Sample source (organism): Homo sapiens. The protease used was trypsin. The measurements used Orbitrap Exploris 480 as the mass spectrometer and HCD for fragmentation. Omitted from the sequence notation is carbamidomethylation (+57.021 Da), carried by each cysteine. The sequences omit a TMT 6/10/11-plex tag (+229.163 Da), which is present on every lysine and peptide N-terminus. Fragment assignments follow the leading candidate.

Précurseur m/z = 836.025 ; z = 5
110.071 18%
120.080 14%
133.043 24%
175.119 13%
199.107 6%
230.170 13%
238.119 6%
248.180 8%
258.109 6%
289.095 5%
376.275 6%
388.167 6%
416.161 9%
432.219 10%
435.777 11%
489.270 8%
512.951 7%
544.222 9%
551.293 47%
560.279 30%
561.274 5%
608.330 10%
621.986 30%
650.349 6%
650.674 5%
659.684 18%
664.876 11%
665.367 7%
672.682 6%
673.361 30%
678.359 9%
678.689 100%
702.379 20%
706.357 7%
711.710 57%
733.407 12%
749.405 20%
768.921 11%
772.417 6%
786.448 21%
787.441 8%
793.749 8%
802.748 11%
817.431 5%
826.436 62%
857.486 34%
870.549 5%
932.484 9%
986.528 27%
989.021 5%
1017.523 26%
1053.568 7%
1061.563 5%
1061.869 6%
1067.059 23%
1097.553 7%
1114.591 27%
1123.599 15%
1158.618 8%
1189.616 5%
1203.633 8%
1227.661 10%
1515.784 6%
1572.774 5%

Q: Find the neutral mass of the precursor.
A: Subtract 1.00728 from the m/z and multiply the result by 5: 4175.089 Da.

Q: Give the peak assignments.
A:
y1 +R 175.119
y3 +QE 432.219
y4 +Q 560.279
y5 +L 673.361
y6 +L 786.448
y7 +A 857.486
y8 +E 986.528
y9 +Q 1114.591
y10 +L 1227.661
y11²⁺ +Q 678.359
y12 +C 1515.784
y13 +G 1572.774
b4 870.549
b4²⁺ 435.777
b8²⁺ 608.330
b9²⁺ +L 664.876
b10²⁺ +H 733.407
b10³⁺ 489.270
b11²⁺ +A 768.921
b11³⁺ 512.951
b12²⁺ +D 826.436
b12³⁺ 551.293
b14²⁺ +PD 932.484
b14³⁺ 621.986
b15²⁺ +L 989.021
b15³⁺ 659.684
b16²⁺ +G 1017.523
b16³⁺ 678.689
b17²⁺ +V 1067.059
b17³⁺ 711.710
b18²⁺ +L 1123.599
b18³⁺ 749.405
b19²⁺ +C 1203.633
b19³⁺ 802.748
y9-NH3 1097.553
b12-H2O²⁺ 817.431
internal PT 199.107
internal QE 258.109
internal CQ 289.095
internal GGCL 388.167
internal CPTG 416.161
internal PTGCQ 544.222
immonium H 110.071
immonium C(cam) 133.043
whole tag 230.170

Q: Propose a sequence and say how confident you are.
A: KAPDAGGCLHADPDLGVLCPTGCQLQEALLQQER, very strong, 99%

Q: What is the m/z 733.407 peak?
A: Ion: b10²⁺. m/z: 733.407. Corresponds to the first 10 residues (KAPDAGGCLH), charge 2+.

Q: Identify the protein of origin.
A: Fibrinogen beta chain (FGB, P02675), residues 88 to 121.

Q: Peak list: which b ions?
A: b4, b8, b9, b10, b11, b12, b14, b15, b16, b17, b18 and b19.

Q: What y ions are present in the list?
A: y1, y3, y4, y5, y6, y7, y8, y9, y10, y11, y12 and y13.